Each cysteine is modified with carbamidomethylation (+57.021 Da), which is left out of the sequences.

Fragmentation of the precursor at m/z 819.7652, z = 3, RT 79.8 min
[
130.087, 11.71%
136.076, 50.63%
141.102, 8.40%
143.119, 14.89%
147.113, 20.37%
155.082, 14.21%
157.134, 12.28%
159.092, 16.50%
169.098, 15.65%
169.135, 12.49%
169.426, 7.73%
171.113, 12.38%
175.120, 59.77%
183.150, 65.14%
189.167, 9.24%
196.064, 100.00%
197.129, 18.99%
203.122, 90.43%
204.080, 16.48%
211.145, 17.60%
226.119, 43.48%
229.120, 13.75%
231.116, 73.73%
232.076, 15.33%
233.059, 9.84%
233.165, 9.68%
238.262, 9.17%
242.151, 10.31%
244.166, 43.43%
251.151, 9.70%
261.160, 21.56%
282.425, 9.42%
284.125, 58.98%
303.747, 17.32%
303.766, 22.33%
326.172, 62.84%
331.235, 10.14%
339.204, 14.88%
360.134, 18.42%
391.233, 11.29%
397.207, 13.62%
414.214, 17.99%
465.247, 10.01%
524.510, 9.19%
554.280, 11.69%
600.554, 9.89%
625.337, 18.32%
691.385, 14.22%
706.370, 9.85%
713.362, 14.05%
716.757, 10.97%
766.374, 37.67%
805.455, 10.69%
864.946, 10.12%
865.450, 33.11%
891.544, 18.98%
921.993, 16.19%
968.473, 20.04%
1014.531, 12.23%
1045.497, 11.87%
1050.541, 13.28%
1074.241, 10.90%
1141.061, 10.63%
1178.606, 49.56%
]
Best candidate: MVVPGALGSPADLAPIDVEFSFPK
Certainty: 0.90
Formula: C114H177N25O33S | Calculated mass: 2456.2661 Da | Error: +3.1 ppm | Protein: Periaxin (PRX, A0A3Q2I4C1) | Protein positions: 140-163 | Organism: Equus caballus | Precursor neutral mass: 2456.274 Da | Stretches of unproven order: M1-V2, V3-A14, P15-I16, D17-E19, F20-S21
Peak identities:
130.087,y1-NH3
147.113,y1
203.122,a2
226.119,internal-PGA
231.116,b2
242.151,internal-GAL
244.166,y2
284.125,internal-PAD
326.172,internal-PID
339.204,internal-PGAL
391.233,y3
397.207,internal-PADL
554.280,internal-PIDVE
625.337,y5
968.473,y8
1178.606,y10

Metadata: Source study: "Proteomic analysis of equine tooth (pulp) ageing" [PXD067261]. Sample source (organism): Equus caballus. Label-free proteomics of horse cheek tooth dental pulp to characterise protein changes with ageing and dental disease. Teeth came from mature adult, old healthy and diseased (apical infection) horses, with old healthy teeth as age-matched controls for disease. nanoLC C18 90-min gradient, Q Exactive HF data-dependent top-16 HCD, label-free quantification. Experimental condition: material: dental pulp of cheek tooth; extract: guanidine hydrochloride extract. Proteins were subjected to digestion with trypsin. Recorded on Q Exactive HF.